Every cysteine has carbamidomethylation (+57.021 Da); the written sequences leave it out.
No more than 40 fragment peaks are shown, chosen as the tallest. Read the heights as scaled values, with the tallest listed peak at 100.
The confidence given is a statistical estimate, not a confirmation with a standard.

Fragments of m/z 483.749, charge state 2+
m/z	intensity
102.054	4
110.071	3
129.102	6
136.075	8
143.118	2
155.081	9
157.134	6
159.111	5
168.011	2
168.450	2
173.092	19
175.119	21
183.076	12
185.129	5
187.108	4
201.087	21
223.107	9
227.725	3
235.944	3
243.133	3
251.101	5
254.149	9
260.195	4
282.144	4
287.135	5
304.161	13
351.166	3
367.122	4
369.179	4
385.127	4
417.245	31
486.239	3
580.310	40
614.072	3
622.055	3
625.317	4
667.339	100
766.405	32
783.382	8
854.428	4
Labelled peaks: y1 +R = 175.119, y2 +E = 304.161, y3 +I = 417.245, y4 +Y = 580.310, y5 +S = 667.339, y6 +V = 766.405, b2 +EA = 201.087, y2-NH3 = 287.135, b2-H2O = 183.076, b3-H2O = 282.144, b4-H2O = 369.179, a1 = 102.054, a2 = 173.092, int VS-CO = 159.111, int VS = 187.108, int SY-CO = 223.107, int IE = 243.133, int SY = 251.101, Imm-Y = 136.075
Ranking:
* EAVSYIER, 99%
PTMs: none; Formula: C42H67N11O15; Share of listed intensity explained: 79%; Bond coverage: 6 of 7; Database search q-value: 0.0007; Neutral mass: 965.483 Da; Residues the ladder does not order: E1-A2

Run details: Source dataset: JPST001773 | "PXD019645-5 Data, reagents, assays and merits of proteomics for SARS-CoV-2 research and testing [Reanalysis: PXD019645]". Deep-scale proteomes of cell line models used in SARS-CoV-2 research (Calu-3, Caco-2, ACE2-transfected A549, Vero E6) and proteome changes upon viral infection of Vero E6 cells, reanalysed here. Proteins were subjected to digestion with trypsin. These spectra were measured on Orbitrap Fusion Lumos.